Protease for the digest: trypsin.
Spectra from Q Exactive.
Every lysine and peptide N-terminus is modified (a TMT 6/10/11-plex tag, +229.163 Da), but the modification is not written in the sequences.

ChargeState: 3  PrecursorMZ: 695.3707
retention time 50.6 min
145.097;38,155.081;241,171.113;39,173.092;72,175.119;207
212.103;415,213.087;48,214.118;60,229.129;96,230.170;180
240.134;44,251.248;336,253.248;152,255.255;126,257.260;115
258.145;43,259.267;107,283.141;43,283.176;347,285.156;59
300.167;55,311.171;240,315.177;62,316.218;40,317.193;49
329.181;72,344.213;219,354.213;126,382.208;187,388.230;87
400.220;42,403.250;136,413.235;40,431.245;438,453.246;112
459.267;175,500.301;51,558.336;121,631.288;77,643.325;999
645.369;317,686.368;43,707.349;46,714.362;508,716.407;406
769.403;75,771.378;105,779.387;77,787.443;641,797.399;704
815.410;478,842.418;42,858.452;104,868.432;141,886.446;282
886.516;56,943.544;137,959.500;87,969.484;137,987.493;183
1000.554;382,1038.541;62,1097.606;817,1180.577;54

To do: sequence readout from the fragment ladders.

Charge 3+ and m/z 695.3707 put the neutral mass of the precursor at 2083.090 Da.

The y series goes from the C-terminus, and its starting value is water plus a proton (19.018):
y1 175.119: +156.101 = R
y3 317.193: +142.074 = perhaps A + A
y4 388.230: +71.037 = A
y5 459.267: +71.037 = A
y6 558.336: +99.069 = V
y7 645.369: +87.033 = S
y8 716.407: +71.038 = A
y9 787.443: +71.036 = A
y10 886.516: +99.073 = V
y(n) 1000.554: +114.038 = perhaps N, or G + G
y(n) 1097.606: +97.052 = P
What remains between the final y ion and the whole peptide (MH+)? 986.49 = residues not identified by this step

b ladder from the N-terminus, baseline proton = 1.007:
b1 344.213: +343.206 = N with the terminal +229.16
b2 431.245: +87.032 = S
b4 643.325: +212.080 = a gap that fits D + P (order open)
b5 714.362: +71.037 = A
b6 815.410: +101.048 = T
b7 886.446: +71.036 = A
b8 987.493: +101.047 = T

That gives NS<212.080>ATATP<114.038>VAASVAA<142.074>R; these steps do not settle the rest.

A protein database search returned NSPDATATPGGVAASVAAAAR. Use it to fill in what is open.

The gap of 212.080 is PD, calculated 212.080.
The gap of 114.038 is GG, calculated 114.043.
The gap of 142.074 is AA, calculated 142.074.
Total: 2083.086 Da calculated, 2083.090 Da from the precursor.

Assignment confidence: almost certain
Interpreted peaks:
mz,ion
145.097,AT-CO internal
155.081,PG internal
171.113,VA internal
173.092,AT internal
175.119,y1
212.103,PGG internal
213.087,PD internal
214.118,GGV internal
229.129,y2-NH3
230.170,whole tag
240.134,ASV-H2O internal
258.145,ASV internal
285.156,GGVA internal
300.167,y3-NH3
311.171,PGGV internal
316.218,a1
317.193,y3
329.181,VAAS internal
344.213,b1
382.208,PGGVA internal
388.230,y4
403.250,a2
413.235,b2-H2O
431.245,b2
453.246,PGGVAA internal
459.267,y5
500.301,a3
558.336,y6
643.325,b4
645.369,y7
686.368,a5
714.362,b5
716.407,y8
787.443,y9
797.399,b6-H2O
815.410,b6
858.452,a7
868.432,b7-H2O
886.446,b7
886.516,y10
959.500,a8
969.484,b8-H2O
987.493,b8
1000.554,y12
1097.606,y13
1180.577,b11-H2O